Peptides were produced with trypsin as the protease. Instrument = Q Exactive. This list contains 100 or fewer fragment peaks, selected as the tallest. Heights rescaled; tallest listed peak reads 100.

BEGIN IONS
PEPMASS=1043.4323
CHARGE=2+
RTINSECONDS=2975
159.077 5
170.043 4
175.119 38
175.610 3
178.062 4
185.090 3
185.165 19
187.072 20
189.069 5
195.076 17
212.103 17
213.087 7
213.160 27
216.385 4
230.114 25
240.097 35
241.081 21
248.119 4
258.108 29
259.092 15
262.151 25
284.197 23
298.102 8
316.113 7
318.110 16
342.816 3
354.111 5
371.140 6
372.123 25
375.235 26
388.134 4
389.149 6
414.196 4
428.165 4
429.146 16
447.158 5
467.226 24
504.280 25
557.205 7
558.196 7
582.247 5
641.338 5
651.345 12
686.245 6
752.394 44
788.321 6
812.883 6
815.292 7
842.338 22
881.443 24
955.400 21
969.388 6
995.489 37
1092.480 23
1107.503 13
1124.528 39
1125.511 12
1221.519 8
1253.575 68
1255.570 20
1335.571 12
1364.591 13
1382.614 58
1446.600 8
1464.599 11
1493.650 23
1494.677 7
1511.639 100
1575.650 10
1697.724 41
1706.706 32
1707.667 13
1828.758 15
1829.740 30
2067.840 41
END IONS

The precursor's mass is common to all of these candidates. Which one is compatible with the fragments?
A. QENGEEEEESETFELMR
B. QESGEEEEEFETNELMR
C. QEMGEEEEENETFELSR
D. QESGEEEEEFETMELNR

Option C. Matched b and y ions by option: 3 for A, 3 for B, 16 for C and 3 for D.

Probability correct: 0.99
Peak annotations:
1511.64 y12
1253.58 y10
1382.61 y11
752.39 y6
1697.72 y14
1124.53 y9
175.12 y1
995.49 y8
240.10 b2-H2O
258.11 b2
375.24 y3
372.12 b3-NH3
504.28 y4
262.15 y2
230.11 a2
881.44 y7
1493.65 y12-H2O
241.08 b2-NH3
187.07 internal GE
429.15 b4-NH3
318.11 internal EMG
259.09 internal EE
1828.76 y15
1364.59 y11-H2O
1107.50 y9-NH3
651.35 y5
298.10 internal GEE-H2O
557.21 b5-H2O
815.29 b7-H2O
316.11 internal GEE
558.20 b5-NH3
371.14 b3-H2O
389.15 b3
686.25 b6-H2O
189.07 internal MG
447.16 internal EMGE
159.08 internal GE-CO
388.13 internal EEE
428.17 b4-H2O